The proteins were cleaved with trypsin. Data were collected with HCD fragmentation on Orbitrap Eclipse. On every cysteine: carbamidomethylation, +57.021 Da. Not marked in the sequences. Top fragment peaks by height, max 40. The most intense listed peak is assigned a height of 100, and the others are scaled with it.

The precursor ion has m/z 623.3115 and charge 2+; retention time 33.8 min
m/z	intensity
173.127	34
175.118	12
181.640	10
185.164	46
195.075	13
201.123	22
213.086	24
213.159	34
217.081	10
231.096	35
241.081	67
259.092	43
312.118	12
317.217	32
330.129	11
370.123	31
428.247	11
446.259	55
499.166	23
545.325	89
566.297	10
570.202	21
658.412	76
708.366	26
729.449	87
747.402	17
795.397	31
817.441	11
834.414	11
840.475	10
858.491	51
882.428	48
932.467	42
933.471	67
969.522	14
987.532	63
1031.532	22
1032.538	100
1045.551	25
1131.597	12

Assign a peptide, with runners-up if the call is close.
EEEEALVEGLK (very strong, 99%)

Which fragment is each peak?
185.164	internal-LV-CO
213.159	internal-LV
231.096	a2
241.081	b2-H2O
259.092	b2
312.118	internal-EEA-H2O
317.217	y3
330.129	internal-EEA
370.123	b3-H2O
428.247	y4-H2O
446.259	y4
499.166	b4-H2O
545.325	y5
570.202	b5-H2O
658.412	y6
729.449	y7
840.475	y8-H2O
858.491	y8
969.522	y9-H2O
987.532	y9

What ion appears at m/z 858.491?
m/z 858.491, ion y8, the last 8 residues (EALVEGLK), charge 1+.

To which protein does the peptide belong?
Protein TBF1 (TBF1, Q02457), residues 415 to 425.